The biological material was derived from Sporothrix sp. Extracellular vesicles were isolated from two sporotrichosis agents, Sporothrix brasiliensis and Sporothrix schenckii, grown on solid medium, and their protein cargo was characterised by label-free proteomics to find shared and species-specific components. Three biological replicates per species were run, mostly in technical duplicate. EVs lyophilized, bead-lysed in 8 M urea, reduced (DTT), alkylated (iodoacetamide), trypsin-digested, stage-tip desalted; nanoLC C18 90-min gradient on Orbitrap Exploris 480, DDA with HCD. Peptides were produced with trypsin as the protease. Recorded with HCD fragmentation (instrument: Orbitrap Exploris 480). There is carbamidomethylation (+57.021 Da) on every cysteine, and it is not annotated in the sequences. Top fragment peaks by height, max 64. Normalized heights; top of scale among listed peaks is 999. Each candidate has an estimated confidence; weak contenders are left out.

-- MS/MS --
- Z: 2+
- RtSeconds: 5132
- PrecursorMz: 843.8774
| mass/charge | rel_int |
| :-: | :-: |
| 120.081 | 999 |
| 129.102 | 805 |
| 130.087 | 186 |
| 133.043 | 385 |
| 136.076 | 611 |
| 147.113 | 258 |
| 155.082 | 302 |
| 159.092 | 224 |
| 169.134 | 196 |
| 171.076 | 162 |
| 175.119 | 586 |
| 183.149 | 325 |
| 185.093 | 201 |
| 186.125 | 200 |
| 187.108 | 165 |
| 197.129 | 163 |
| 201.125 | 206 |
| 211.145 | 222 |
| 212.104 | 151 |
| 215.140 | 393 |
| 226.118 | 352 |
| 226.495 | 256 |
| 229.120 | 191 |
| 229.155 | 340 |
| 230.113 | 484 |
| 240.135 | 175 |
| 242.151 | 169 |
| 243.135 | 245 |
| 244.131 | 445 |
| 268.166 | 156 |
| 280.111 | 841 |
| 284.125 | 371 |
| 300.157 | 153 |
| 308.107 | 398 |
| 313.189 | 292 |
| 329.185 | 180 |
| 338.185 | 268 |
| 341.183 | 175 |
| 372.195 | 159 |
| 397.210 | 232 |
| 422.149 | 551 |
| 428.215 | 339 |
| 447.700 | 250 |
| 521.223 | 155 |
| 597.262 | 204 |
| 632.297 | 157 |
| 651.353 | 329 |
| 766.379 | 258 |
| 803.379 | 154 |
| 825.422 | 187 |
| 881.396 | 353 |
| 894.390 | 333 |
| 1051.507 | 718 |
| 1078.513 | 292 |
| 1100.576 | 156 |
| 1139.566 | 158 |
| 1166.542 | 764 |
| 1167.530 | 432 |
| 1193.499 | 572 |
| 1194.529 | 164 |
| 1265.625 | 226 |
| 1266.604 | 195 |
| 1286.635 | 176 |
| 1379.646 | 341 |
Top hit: CFNVDGIDDLAEYR (firm, 99%)
Modified residues: only the fixed ones | Calculated monoisotopic mass: 1685.7355 Da | Error: +2.8 ppm | Explained intensity: 40% | Backbone bonds with an ion: 9 of 13 | Observed mass: 1685.740 Da
Peak labels:
120.081 immonium F
133.043 a1
136.076 immonium Y
175.119 y1
280.111 a2
300.157 internal DLA
308.107 b2
338.185 y2
422.149 b3
521.223 b4
651.353 y5
766.379 y6
881.396 y7
1051.507 y9
1166.542 y10
1265.625 y11
1379.646 y12